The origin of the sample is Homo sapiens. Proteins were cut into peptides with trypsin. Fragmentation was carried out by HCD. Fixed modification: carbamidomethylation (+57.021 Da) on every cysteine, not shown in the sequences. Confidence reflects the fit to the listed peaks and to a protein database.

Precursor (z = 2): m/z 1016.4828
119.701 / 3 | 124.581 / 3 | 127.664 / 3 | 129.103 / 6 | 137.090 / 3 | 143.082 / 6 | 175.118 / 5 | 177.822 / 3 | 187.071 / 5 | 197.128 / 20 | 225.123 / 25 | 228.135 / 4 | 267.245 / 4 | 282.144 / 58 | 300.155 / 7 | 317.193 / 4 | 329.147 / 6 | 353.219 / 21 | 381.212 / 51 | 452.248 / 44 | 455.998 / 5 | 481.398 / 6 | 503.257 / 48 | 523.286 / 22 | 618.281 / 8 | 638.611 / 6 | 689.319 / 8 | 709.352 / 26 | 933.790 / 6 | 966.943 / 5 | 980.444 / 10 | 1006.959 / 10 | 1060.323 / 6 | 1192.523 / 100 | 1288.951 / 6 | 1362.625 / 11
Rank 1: (+42.01)-SLGVAAEGLPDQYADGEAAR - 0.90
Precursor mass error: -1.7 ppm
Matched intensity: 80%
Cleavages seen: 9 of 19
Source protein: Glycine N-methyltransferase (GNMT, Q14749)
Neutral mass: 2030.951 Da
Identified fragments: 143.082 [AA internal] | 175.118 [y1] | 187.071 [EG internal] | 225.123 [b2-H2O] | 228.135 [GVA internal] | 282.144 [b3-H2O] | 300.155 [b3] | 317.193 [y3] | 329.147 [AAEG internal] | 381.212 [b4-H2O] | 452.248 [b5-H2O] | 503.257 [y5] | 523.286 [b6-H2O] | 618.281 [y6] | 689.319 [y7] | 709.352 [b8-H2O] | 980.444 [y9] | 1192.523 [y11] | 1362.625 [y13]